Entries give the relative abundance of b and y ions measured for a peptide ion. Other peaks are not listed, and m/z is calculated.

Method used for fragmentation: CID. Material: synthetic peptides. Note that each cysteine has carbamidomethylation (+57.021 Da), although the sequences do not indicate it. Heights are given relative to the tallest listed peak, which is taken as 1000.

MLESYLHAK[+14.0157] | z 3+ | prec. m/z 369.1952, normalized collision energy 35
161.128  10 y1+
185.116  20 y3++
232.166  40 y2+
241.658  10 y4++
245.132  170 b2+
323.190  20 y5++
431.227  710 y7++
461.206  10 b4+
482.309  50 y4+
487.769  1000 y8++
645.372  20 y5+
732.404  60 y6+

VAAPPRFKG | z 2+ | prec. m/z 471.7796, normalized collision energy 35
171.113  180 b2+
242.150  160 b3+
296.682  10 b6++
302.682  60 y5++
339.203  20 b4+
351.203  760 y3+
370.216  60 b7++
386.727  1000 y7++
422.245  220 y8++
434.264  390 b8++
436.255  80 b5+
592.357  20 b6+
604.357  150 y5+
701.409  580 y6+
739.425  20 b7+
772.446  180 y7+
843.484  40 y8+

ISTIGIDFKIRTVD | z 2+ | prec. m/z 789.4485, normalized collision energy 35
302.171  45 b3+
415.255  34 b4+
439.758  68 y7++
472.277  125 b5+
488.279  23 b9++
490.262  284 y4+
497.272  34 y8++
544.821  45 b10++
553.814  68 y9++
582.325  261 y10++
585.361  136 b6+
603.346  284 y5+
622.872  250 b11++
638.867  114 y11++
673.396  227 b12++
689.390  398 y12++
700.388  273 b7+
722.930  1000 b13++
731.441  489 y6+
732.906  443 y13++
847.456  45 b8+
878.509  477 y7+
975.551  91 b9+
993.536  477 y8+
1088.635  182 b10+
1106.620  125 y9+
1163.642  500 y10+
1244.736  34 b11+
1276.726  34 y11+
1345.784  11 b12+
1377.774  23 y12+

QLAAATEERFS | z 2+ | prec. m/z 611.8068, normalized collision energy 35
242.150  120 b2+
253.118  70 y2+
313.187  120 b3+
384.224  90 b4+
409.219  180 y3+
420.198  10 y7++
455.261  120 b5+
485.751  150 b9++
491.235  50 y9++
538.262  410 y4+
547.777  10 y10++
556.309  50 b6+
559.285  460 b10++
667.305  540 y5+
685.352  50 b7+
768.352  1000 y6+
814.394  40 b8+
839.389  700 y7+
910.427  410 y8+
970.495  100 b9+
981.464  640 y9+

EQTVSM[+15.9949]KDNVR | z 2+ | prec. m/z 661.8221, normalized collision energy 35
258.108  111 b2+
274.187  111 y2+
359.156  111 b3+
388.230  556 y3+
389.697  167 y6++
503.257  500 y4+
533.271  500 y9++
574.766  56 b10++
597.301  389 y10++
631.352  722 y5+
778.388  167 y6+
820.387  56 b7+
865.420  1000 y7+
935.414  222 b8+
964.488  333 y8+
1065.536  278 y9+
1148.525  167 b10+

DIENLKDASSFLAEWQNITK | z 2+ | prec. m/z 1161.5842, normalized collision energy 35
358.161  110 b3+
472.204  30 b4+
475.287  200 y4+
537.259  10 b10++
585.288  70 b5+
603.346  300 y5+
610.793  30 b11++
667.335  30 b12++
668.848  10 y11++
702.854  30 b13++
712.364  50 y12++
713.383  190 b6+
747.883  30 y13++
767.375  10 b14++
789.425  840 y6+
828.410  240 b7+
860.415  40 b15++
869.444  30 y15++
899.447  240 b8+
918.468  980 y7+
924.444  70 b16++
925.986  20 y16++
981.466  20 b17++
983.007  260 y17++
986.479  180 b9+
989.505  1000 y8+
1038.008  220 b18++
1047.529  110 y18++
1073.511  450 b10+
1088.531  150 b19++
1102.589  640 y9+
1104.071  530 y19++
1220.579  120 b11+
1249.658  450 y10+
1333.663  310 b12+
1336.690  490 y11+
1404.701  300 b13+
1423.722  530 y12+
1494.759  460 y13+
1533.743  410 b14+
1609.786  750 y14+
1719.822  130 b15+
1847.881  180 b16+
1961.924  20 b17+
1965.008  50 y17+

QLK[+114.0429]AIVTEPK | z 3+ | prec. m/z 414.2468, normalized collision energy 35
237.632  100 y4++
242.150  50 b2+
242.648  20 b3++
244.166  170 y2+
278.166  60 b4++
287.166  520 y5++
334.708  380 b5++
343.708  180 y6++
373.208  100 y3+
379.226  30 y7++
384.242  220 b6++
434.766  30 b7++
474.256  970 y4+
484.288  20 b3+
499.287  260 b8++
500.295  120 y8++
547.814  20 b9++
555.325  80 b4+
556.837  50 y9++
573.324  1000 y5+
668.409  80 b5+
686.408  40 y6+
767.477  10 b6+

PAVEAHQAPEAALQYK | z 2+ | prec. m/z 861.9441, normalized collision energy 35
268.166  30 b3+
310.176  90 y2+
397.208  80 b4+
438.235  90 y3+
468.245  90 b5+
515.751  50 b10++
551.319  210 y4+
559.796  20 y10++
586.788  250 b12++
605.304  300 b6+
622.356  150 y5+
628.325  100 y11++
643.330  70 b13++
663.844  60 y12++
693.393  170 y6+
707.360  160 b14++
728.365  110 y13++
733.363  500 b7+
777.899  210 y14++
788.891  110 b15++
804.400  770 b8+
813.418  70 y15++
822.436  40 y7+
901.453  40 b9+
919.488  1000 y8+
990.525  880 y9+
1030.495  130 b10+
1101.532  340 b11+
1118.584  340 y10+
1172.569  200 b12+
1255.643  420 y11+
1285.654  240 b13+
1326.680  190 y12+
1413.712  200 b14+
1455.723  50 y13+
1576.775  30 b15+

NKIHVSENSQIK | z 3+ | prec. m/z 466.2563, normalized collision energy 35
147.113  30 y1+
238.147  10 y4++
243.145  10 b2+
247.148  40 b4++
260.197  40 y2+
295.169  30 y5++
296.682  80 b5++
340.198  150 b6++
356.229  50 b3+
359.690  20 y6++
388.255  30 y3+
403.206  90 y7++
404.719  80 b7++
452.740  140 y8++
475.287  110 y4+
493.288  220 b4+
505.257  40 b9++
521.270  180 y9++
569.286  130 b10++
577.812  80 y10++
589.330  230 y5+
592.357  70 b5+
625.828  60 b11++
641.859  1000 y11++
679.389  20 b6+
718.373  130 y6+
805.405  170 y7+
808.431  20 b7+
904.473  30 y8+